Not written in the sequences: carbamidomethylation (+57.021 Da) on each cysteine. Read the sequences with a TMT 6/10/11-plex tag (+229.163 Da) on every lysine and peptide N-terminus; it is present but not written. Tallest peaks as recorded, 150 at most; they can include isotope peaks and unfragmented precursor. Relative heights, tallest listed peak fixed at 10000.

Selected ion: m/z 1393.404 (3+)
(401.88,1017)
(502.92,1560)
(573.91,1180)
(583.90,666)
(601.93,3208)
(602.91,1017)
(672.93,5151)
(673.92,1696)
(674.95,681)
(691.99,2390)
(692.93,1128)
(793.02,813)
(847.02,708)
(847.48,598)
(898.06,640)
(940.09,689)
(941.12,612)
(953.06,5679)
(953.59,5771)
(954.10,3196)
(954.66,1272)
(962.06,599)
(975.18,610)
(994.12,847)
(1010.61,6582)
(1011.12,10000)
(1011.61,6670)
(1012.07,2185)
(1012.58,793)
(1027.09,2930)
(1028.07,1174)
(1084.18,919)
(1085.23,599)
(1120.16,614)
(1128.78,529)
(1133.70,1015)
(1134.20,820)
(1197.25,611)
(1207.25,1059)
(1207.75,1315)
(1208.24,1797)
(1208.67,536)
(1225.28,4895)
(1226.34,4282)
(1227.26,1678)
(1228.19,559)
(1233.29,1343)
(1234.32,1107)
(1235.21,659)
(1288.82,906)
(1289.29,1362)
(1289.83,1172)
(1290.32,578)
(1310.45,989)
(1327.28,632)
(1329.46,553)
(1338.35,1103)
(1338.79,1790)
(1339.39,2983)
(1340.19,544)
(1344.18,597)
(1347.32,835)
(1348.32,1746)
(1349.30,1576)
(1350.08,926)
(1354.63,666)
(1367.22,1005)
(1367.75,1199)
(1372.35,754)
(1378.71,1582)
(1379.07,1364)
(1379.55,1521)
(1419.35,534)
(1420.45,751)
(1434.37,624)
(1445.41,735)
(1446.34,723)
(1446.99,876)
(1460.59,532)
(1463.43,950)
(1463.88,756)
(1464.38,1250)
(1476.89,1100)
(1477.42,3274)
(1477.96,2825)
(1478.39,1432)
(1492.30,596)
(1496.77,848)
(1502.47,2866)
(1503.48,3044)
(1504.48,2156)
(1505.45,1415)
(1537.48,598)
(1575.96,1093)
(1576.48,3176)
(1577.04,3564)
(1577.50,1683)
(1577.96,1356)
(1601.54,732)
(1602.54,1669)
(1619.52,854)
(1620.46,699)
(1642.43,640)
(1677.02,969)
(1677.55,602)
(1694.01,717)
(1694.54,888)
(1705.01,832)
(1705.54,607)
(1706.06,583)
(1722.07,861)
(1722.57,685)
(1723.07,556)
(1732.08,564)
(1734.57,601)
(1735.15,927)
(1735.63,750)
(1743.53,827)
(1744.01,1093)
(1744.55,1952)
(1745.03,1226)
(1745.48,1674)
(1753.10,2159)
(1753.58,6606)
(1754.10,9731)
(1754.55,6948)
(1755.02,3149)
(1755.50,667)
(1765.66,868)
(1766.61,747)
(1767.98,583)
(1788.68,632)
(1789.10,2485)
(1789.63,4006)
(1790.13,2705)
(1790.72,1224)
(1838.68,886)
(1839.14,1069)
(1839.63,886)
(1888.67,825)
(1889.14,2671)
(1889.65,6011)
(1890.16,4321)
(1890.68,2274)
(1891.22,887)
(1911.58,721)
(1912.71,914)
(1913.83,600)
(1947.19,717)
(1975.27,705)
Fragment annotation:
y6	691.99
y7	793.02
y8	940.09
y11	1225.28
y13	1445.41
y14	1502.47
y15	1601.54
y17	1911.58
y25(2+)	1434.37
y28(2+)	1576.48
y31(2+)	1705.01
y32(2+)	1753.58
y33(2+)	1789.10
b2	401.88
b3	502.92
b4	601.93
b5	672.93
b8	898.06
b9	1027.09
b11	1197.25
b12	1310.45
b14	1537.48
b17(2+)	953.59
b18(2+)	1011.12
b20(2+)	1133.70
b21(2+)	1207.75
b22(2+)	1289.29
b23(2+)	1338.79
b24(2+)	1367.22
b26(2+)	1477.42
b29(2+)	1619.52
b31(2+)	1743.53
b34(2+)	1889.65
y11-NH3	1208.24
b4-H2O	583.90
b31-H2O(2+)	1734.57
b10 or b19(2+)	1084.18
y35(2+) or b17-NH3	1888.67
b4 isotope	602.91
b5 isotope	673.92
y6 isotope	692.93
b9 isotope	1028.07
y11 isotope	1226.34
y13 isotope	1446.34
y14 isotope	1503.48
y17 isotope	1912.71
ID: GDTVAPGAEGLLNLRPDDFVFYVGGYPSTFTPPPLLR
Est. probability: 99%
Alternatives: none
PTMs: only the fixed ones | Calculated monoisotopic mass: 4177.1727 Da | Intensity explained: 39% | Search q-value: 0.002 | Protein's organism: Homo sapiens | Order not shown by the fragments: G1-D2, G7-A8, G10-L11, N13-L14, R15-D17, F19-V20, G25-Y26, P27-T29, L35-R37

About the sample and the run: The sample was sourced from Homo sapiens. Experimental condition: material: lens capsule; fraction: 35% acetonitrile elution step. Proteins were cut into peptides with trypsin. The fragmentation method was CID, and the measurements were made on Orbitrap Fusion. MS2 resolution: low (0.5 m/z tolerance).